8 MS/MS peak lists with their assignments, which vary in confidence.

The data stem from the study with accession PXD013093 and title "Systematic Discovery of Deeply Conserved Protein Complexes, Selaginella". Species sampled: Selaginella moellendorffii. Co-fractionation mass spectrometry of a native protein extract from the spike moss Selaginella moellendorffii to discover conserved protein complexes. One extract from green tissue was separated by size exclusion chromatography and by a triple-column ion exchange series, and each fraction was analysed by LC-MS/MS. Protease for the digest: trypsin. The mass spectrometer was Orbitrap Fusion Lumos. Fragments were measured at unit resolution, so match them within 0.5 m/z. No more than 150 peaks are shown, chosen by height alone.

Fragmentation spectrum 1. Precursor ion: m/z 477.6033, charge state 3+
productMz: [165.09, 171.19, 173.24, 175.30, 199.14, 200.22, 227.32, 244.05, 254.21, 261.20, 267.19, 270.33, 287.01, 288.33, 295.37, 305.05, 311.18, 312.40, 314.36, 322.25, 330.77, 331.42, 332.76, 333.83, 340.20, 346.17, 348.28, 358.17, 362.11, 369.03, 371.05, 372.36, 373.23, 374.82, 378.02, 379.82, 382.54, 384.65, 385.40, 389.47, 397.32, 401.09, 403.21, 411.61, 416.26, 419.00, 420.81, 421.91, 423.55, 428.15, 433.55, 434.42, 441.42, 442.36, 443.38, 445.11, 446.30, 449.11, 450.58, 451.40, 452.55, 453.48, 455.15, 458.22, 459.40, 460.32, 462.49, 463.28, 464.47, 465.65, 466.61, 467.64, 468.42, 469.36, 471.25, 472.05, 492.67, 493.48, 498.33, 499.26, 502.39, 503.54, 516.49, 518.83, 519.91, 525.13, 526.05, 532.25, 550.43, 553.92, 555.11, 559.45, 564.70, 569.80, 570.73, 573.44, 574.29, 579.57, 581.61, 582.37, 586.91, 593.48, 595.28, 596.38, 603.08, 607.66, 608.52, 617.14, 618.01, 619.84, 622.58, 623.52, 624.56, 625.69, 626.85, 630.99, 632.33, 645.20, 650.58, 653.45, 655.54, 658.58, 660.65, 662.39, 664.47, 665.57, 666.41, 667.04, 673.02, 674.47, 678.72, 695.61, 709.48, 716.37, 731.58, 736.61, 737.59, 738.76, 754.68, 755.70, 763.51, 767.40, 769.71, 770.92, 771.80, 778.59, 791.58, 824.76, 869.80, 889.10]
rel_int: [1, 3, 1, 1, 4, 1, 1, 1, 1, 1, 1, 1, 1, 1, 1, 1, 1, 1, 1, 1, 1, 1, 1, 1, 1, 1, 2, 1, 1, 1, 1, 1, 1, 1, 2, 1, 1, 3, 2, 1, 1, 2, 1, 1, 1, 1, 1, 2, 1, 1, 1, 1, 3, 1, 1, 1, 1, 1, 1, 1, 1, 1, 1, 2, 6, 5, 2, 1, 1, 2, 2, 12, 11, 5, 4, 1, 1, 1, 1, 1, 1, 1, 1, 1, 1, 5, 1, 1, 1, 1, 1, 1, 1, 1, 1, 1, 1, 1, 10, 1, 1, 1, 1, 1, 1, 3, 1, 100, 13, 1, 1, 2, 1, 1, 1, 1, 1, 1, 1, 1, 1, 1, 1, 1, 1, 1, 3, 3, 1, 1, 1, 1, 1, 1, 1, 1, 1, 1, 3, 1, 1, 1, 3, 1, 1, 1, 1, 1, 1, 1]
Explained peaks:
467.64,y7++
525.13,y8++ +D
581.61,y9++ +L
617.14,y10++ +A
666.41,y11++ +V
199.14,b2 +VV
171.19,a2
Top hit: VVALDLRPFMNR, good
Calculated mass: 1429.7864 Da
Mass error: +1.2 ppm
Precursor neutral mass: 1429.788 Da

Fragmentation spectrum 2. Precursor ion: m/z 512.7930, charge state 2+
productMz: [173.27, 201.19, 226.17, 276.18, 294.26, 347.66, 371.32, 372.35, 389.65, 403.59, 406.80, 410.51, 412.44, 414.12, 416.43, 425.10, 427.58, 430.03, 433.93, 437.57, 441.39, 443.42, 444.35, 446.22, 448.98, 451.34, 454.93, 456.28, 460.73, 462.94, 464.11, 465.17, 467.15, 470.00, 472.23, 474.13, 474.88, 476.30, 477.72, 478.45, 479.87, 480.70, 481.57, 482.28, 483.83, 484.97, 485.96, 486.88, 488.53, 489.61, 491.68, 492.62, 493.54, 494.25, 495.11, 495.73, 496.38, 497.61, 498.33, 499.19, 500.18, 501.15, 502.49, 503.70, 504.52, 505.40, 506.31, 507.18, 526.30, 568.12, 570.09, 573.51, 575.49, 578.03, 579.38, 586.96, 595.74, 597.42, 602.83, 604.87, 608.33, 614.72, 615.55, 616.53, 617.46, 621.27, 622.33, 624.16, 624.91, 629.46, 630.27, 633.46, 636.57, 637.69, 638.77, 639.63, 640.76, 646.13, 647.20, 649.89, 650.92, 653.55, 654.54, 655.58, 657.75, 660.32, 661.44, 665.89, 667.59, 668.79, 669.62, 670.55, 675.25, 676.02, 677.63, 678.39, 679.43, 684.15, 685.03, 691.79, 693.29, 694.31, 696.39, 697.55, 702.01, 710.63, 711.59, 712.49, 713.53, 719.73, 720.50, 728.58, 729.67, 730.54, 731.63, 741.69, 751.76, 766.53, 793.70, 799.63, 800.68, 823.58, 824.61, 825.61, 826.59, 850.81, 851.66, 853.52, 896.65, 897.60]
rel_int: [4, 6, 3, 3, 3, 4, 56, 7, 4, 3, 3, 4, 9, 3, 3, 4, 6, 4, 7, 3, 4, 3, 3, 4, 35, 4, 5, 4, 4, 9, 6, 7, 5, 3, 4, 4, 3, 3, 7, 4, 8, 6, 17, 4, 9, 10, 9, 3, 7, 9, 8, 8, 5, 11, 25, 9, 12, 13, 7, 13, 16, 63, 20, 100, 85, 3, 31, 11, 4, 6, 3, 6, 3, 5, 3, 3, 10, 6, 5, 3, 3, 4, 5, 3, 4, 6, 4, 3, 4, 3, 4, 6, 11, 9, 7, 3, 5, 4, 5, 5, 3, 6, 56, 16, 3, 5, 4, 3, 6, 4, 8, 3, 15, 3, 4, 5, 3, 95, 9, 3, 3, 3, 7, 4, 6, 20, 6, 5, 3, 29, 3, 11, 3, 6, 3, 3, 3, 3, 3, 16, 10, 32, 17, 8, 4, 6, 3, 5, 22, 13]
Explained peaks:
371.32,y3 +PVR
728.58,y6 +IED
799.63,y7 +A
896.65,y8 +P
448.98,y8++
410.51,b4
654.54,b6 +ED
636.57,b6-H2O
503.70,precursor-H2O++
372.35,y3 M+1
655.58,b6 M+1
729.67,y6 M+1
800.68,y7 M+1
897.60,y8 M+1
Top hit: KPAIEDPVR, fair
Precursor neutral mass: 1023.571 Da

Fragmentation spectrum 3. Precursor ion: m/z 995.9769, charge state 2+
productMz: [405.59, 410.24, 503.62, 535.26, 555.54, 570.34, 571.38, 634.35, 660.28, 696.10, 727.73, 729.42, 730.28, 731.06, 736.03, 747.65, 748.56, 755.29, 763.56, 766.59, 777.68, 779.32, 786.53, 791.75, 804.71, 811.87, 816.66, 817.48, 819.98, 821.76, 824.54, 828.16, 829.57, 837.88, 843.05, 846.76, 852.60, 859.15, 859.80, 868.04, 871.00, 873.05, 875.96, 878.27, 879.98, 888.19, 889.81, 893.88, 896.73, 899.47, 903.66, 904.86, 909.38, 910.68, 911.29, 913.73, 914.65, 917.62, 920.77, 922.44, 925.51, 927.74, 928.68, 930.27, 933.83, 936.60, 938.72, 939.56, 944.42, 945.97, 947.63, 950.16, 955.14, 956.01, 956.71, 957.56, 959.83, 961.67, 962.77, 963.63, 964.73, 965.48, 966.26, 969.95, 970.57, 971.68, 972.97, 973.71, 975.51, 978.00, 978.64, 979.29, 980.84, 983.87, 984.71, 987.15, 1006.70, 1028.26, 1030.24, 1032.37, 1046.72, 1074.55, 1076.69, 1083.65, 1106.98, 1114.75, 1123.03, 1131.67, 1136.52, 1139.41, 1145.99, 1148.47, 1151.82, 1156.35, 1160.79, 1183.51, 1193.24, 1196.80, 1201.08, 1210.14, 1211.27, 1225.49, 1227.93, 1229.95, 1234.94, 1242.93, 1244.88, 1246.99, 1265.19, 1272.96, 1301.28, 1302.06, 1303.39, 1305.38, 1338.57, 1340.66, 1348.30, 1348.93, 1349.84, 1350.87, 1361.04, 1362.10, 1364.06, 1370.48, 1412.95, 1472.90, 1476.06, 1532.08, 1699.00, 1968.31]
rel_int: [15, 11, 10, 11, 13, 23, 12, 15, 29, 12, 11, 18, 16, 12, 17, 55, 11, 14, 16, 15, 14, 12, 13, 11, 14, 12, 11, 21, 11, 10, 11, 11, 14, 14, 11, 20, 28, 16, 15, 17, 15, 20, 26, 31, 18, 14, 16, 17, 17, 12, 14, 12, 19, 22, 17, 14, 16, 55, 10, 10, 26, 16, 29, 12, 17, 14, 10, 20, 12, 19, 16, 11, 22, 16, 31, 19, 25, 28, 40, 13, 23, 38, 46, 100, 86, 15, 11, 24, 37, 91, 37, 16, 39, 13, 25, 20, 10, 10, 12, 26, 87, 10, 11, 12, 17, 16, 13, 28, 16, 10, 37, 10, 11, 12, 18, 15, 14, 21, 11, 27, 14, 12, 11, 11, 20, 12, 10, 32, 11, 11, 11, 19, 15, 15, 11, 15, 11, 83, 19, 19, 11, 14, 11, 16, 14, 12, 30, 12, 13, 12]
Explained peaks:
405.59,y3 +EEK
634.35,y5 +DN
747.65,y6 +L
917.62,y8 +GI
1046.72,y9 +E
1145.99,y10 +V
1246.99,y11 +T
1361.04,y12 +N
1476.06,y13 +D
846.76,b8
1131.67,b11 +VEG
1244.88,b12 +I
1472.90,b14 +LD
727.73,b7-H2O
829.57,b8-NH3
927.74,b9-H2O
928.68,b9-NH3
1114.75,b11-NH3
1227.93,b12-NH3
1699.00,b16-NH3
987.15,precursor-H2O++
748.56,y6 M+1
Top hit: TLDSVDNTVEGILDNEEK, fair
Precursor neutral mass: 1989.939 Da

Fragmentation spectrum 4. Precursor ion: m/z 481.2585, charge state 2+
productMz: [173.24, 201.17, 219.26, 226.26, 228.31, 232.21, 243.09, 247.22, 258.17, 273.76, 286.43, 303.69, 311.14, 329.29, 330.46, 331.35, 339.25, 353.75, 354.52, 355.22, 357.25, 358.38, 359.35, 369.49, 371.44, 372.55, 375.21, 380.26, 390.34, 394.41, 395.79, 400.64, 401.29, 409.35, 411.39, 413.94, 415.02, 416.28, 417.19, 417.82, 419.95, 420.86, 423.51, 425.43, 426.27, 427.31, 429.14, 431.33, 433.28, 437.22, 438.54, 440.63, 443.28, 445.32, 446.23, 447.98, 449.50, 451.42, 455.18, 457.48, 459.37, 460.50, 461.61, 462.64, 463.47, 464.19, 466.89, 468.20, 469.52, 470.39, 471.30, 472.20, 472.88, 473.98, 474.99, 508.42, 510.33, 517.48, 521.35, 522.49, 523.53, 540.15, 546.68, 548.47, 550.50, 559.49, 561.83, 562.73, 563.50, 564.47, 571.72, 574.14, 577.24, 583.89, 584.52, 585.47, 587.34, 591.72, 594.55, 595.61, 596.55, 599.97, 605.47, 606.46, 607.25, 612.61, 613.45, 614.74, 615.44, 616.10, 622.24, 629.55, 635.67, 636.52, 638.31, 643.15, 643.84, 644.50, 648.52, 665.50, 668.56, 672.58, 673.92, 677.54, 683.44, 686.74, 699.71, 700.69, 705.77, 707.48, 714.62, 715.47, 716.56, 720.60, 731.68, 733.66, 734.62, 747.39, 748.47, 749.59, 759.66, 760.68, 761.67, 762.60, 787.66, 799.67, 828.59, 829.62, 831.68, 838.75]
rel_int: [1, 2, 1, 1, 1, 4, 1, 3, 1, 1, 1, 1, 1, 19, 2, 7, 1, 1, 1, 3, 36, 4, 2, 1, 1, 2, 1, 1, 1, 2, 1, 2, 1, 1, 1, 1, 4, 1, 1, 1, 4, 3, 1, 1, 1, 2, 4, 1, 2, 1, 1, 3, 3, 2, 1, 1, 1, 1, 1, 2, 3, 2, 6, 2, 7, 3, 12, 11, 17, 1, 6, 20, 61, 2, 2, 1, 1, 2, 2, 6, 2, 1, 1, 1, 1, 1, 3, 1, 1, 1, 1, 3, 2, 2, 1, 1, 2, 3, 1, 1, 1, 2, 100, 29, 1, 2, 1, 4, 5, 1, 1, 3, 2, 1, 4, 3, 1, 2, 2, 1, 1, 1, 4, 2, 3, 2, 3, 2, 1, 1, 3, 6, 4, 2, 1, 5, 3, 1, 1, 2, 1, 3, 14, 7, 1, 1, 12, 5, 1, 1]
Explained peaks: -
Top hit: no peptide assigned
Precursor neutral mass: 960.502 Da

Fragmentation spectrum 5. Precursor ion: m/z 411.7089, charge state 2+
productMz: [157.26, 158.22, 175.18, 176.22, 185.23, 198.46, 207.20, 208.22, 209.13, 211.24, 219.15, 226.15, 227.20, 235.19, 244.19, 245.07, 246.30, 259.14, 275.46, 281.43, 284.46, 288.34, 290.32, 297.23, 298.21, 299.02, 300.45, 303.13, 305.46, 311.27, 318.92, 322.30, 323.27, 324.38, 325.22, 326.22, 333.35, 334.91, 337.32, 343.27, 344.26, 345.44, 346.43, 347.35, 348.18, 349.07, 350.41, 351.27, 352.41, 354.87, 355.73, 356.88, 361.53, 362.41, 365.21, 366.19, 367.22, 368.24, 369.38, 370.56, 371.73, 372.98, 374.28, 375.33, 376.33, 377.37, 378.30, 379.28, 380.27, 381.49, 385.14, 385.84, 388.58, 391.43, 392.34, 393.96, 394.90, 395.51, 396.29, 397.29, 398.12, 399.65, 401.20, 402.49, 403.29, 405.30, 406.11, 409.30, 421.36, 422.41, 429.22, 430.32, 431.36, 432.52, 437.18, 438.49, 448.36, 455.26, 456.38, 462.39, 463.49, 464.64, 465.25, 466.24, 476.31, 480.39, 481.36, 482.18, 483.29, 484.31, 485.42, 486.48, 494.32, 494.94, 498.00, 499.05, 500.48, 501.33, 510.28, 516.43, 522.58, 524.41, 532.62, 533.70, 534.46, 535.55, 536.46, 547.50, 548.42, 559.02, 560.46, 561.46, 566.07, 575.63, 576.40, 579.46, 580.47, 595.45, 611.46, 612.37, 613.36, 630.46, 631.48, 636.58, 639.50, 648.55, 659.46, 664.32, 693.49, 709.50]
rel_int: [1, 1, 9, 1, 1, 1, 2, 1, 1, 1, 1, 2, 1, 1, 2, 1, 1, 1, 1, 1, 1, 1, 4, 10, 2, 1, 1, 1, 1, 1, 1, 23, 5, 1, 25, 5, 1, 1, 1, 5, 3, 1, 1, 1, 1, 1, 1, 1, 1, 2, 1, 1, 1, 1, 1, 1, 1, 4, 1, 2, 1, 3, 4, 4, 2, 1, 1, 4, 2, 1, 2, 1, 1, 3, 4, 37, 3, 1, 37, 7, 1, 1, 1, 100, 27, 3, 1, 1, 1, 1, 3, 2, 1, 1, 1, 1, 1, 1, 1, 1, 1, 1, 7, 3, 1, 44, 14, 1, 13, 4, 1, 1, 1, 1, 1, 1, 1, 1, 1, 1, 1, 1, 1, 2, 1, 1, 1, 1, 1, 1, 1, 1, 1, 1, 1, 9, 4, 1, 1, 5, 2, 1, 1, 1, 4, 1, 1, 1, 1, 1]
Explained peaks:
175.18,y1 +R
322.30,y2 +F
480.39,y4 +AS
579.46,y5 +V
290.32,y5++
244.19,b2 +EN
343.27,b3 +V
392.34,y3-NH3
226.15,b2-H2O
325.22,b3-H2O
396.29,b4-H2O
483.29,b5-H2O
402.49,precursor-H2O++
481.36,y4 M+1
580.47,y5 M+1
Top hit: ENVASFR, speculative
Precursor neutral mass: 821.403 Da

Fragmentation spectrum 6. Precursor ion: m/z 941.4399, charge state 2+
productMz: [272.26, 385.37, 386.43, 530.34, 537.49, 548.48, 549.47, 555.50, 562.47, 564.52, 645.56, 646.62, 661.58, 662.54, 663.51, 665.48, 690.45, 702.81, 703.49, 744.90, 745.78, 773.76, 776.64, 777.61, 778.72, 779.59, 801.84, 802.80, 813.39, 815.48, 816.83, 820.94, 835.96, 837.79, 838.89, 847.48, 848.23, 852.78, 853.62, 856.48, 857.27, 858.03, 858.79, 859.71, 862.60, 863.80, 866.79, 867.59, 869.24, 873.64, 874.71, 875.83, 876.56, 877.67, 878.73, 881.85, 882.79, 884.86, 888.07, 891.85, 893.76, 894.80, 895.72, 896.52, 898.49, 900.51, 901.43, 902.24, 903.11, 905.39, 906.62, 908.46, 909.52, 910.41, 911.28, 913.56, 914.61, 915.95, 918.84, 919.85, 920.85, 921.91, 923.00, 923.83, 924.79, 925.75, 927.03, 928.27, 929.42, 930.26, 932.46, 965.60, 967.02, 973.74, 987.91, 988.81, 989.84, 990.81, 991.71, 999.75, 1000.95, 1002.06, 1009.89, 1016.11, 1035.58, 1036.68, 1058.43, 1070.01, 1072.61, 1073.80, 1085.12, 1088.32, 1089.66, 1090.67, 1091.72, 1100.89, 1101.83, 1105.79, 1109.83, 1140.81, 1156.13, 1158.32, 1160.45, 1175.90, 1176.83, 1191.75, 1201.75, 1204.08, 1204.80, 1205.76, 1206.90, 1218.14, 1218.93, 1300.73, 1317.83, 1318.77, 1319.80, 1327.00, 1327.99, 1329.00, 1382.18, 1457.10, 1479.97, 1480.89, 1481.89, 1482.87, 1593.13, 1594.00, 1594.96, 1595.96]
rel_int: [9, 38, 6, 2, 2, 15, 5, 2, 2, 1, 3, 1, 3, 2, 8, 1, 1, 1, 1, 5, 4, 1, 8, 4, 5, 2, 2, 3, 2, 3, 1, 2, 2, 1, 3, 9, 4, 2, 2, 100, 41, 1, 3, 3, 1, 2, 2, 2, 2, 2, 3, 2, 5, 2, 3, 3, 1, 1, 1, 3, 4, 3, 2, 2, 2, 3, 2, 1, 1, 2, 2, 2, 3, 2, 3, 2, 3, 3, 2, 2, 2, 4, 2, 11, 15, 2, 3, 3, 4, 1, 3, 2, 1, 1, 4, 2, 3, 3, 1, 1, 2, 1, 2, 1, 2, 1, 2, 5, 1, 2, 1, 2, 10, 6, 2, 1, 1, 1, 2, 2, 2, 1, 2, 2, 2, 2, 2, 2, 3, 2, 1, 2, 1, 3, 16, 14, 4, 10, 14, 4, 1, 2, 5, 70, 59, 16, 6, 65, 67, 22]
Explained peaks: -
Top hit: unassigned
Precursor neutral mass: 1880.865 Da

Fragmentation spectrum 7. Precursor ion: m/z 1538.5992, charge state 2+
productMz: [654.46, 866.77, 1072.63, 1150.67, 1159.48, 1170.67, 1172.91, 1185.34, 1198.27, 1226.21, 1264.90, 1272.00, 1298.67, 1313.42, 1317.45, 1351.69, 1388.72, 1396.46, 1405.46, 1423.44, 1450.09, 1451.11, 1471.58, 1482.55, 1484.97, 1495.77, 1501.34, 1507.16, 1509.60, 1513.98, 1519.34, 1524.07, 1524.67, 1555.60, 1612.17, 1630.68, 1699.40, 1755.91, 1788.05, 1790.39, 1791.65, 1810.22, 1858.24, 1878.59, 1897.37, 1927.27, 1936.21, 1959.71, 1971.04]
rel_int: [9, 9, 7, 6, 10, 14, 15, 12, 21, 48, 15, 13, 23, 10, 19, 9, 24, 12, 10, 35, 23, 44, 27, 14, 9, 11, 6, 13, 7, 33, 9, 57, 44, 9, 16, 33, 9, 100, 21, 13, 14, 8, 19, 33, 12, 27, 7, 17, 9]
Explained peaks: -
Top hit: unassigned
Precursor neutral mass: 3075.184 Da

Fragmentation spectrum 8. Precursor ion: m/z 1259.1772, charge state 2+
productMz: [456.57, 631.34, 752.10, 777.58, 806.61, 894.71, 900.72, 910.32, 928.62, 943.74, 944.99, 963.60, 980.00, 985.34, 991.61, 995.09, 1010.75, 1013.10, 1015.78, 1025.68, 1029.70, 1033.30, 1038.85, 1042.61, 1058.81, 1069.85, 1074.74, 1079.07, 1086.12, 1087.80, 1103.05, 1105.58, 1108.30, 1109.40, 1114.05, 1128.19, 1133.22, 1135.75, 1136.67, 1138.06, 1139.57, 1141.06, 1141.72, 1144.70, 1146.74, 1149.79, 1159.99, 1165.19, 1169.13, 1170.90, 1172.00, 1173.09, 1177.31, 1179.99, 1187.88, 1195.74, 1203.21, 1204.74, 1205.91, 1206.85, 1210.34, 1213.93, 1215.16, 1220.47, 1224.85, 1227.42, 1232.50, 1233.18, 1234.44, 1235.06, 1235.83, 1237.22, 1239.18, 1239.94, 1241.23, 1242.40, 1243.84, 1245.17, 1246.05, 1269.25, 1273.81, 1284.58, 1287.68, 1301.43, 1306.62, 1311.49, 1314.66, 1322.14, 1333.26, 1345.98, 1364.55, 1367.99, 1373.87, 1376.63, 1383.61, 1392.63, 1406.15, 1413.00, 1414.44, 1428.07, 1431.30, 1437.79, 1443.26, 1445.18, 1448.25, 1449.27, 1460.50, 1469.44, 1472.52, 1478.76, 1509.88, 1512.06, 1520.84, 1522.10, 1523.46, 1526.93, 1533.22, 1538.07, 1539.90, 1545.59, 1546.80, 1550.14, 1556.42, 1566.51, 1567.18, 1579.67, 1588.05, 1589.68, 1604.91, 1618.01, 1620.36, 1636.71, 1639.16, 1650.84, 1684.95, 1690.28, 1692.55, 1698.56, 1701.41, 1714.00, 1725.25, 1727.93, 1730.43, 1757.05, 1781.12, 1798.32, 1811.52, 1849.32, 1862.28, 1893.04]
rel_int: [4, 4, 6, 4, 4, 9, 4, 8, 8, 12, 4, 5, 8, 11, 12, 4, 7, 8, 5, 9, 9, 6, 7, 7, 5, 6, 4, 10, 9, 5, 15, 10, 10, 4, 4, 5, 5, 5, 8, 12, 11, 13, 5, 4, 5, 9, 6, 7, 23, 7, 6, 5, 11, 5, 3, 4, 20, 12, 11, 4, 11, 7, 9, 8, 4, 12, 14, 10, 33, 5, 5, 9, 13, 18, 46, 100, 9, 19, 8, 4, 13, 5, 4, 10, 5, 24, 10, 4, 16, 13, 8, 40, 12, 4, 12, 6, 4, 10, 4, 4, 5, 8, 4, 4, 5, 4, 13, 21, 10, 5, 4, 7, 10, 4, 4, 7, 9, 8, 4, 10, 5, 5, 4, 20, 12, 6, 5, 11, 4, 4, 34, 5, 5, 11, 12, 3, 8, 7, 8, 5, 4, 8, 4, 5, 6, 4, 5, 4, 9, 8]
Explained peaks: -
Top hit: unassigned
Precursor neutral mass: 2516.340 Da